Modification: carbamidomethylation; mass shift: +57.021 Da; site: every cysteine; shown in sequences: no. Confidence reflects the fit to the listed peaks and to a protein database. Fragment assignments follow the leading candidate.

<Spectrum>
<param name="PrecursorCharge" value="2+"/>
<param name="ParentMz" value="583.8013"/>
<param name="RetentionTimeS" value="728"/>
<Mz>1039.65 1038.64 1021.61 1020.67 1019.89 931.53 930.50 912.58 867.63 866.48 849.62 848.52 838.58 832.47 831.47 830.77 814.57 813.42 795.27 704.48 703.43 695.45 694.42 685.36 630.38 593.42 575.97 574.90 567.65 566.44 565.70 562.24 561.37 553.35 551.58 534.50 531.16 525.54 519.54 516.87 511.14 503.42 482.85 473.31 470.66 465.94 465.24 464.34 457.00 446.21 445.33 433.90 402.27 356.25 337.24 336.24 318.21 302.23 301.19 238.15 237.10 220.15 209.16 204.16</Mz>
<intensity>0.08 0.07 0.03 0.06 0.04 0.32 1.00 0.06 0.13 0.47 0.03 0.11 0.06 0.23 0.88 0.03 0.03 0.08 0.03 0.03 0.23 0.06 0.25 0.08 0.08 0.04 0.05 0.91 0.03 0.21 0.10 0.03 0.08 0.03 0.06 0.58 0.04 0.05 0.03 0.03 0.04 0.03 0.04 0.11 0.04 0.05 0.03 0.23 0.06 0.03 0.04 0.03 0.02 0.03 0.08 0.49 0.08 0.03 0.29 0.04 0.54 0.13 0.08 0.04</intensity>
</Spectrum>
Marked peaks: 204.16 [y2] | 209.16 [a2] | 220.15 [b2-NH3] | 237.10 [b2] | 301.19 [y3] | 318.21 [b3-H2O] | 336.24 [b3] | 445.33 [a4] | 464.34 [y4] | 465.24 [y4 13C] | 473.31 [b4] | 534.50 [y9++] | 574.90 [prec-H2O++] | 593.42 [y5] | 685.36 [b6-H2O] | 694.42 [y6] | 695.45 [y6 13C] | 703.43 [b6] | 704.48 [b6 13C] | 813.42 [y7-H2O] | 814.57 [y7-H2O 13C] | 831.47 [y7] | 832.47 [y7 13C] | 848.52 [b7-H2O] | 849.62 [b7-H2O 13C] | 866.48 [b7] | 867.63 [b7 13C] | 912.58 [y8-H2O] | 930.50 [y8] | 931.53 [y8 13C] | 1020.67 [b9] | 1021.61 [b9 13C]
Candidate sequences:
  VHVHTEYPGK	0.99
Mods: none
Formula: C53H79N15O15
Theoretical neutral mass: 1165.5880 Da
Precursor mass error: +0.0 ppm
Matched intensity: 82%
Bond coverage: 9 of 9
Protein's organism: Staphylococcus aureus
Observed mass: 1165.588 Da
Order not fixed by the main ion series: none

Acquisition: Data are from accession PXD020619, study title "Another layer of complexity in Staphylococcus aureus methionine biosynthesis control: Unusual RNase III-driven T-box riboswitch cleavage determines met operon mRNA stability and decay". Source organism: Staphylococcus aureus subsp. aureus str. Newman. Proteins were proteolysed with trypsin. These are CID spectra. Fragment masses are of low resolution, good to about 0.5 m/z.